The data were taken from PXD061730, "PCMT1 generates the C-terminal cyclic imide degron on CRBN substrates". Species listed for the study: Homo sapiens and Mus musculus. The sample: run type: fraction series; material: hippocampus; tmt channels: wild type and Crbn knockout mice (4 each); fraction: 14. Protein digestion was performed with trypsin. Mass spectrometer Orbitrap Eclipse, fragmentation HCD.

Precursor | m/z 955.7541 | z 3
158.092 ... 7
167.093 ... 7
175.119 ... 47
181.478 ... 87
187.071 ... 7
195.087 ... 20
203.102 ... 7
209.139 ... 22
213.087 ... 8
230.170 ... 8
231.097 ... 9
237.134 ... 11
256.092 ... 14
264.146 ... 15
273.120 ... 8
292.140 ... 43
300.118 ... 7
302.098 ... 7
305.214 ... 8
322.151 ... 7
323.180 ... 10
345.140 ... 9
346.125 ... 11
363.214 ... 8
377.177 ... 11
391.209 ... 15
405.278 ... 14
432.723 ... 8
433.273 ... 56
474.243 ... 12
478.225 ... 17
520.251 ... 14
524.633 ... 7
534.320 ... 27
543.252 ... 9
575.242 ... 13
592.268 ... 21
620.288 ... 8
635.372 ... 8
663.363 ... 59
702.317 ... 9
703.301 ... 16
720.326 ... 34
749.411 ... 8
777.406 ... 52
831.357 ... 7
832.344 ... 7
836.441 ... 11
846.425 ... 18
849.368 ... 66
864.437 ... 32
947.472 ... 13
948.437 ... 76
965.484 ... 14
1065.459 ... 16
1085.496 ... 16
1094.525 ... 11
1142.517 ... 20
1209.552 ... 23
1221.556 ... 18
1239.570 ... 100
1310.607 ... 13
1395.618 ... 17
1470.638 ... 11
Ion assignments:
y1-NH3	158.092
internal GH-CO	167.093
y1	175.119
internal DA	187.071
internal GH	195.087
internal TE-CO	203.102
internal HV-CO	209.139
internal TE-H2O	213.087
internal TE	231.097
internal HV	237.134
y2-NH3	273.120
internal PGH	292.140
internal DAD	302.098
tag ion	305.214
internal TEN	345.140
internal TED	346.125
y3	377.177
internal PGHV	391.209
a1	405.278
b1	433.273
y4	478.225
internal PGHVE	520.251
b2	534.320
y9^2	543.252
y5-NH3	575.242
y5	592.268
y11^2	620.288
a3	635.372
b3	663.363
y6-H2O	702.317
y6-NH3	703.301
y6	720.326
a4	749.411
b4	777.406
y7-H2O	831.357
y7-NH3	832.344
a5	836.441
b5-H2O	846.425
y7	849.368
b5	864.437
b6-H2O	947.472
y8	948.437
b6	965.484
y9	1085.496
b7	1094.525
y10	1142.517
b8	1209.552
y11-H2O	1221.556
y11	1239.570
y12	1310.607
b10	1395.618
y13	1470.638
Best match: (tmtpro)-QTENSTEDADC(cam)APGHVEQNTSDR (near certain)
Modifications: a TMTpro tag on the N-terminus and carbamidomethylation on C11
Theoretical neutral mass: 2864.2440 Da
Mass error: -1.2 ppm
Share of listed intensity explained: 85%
Bond coverage: 20 of 22
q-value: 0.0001
Organism: Mus musculus
Order not fixed by the main ion series: A9-D10, S21-D22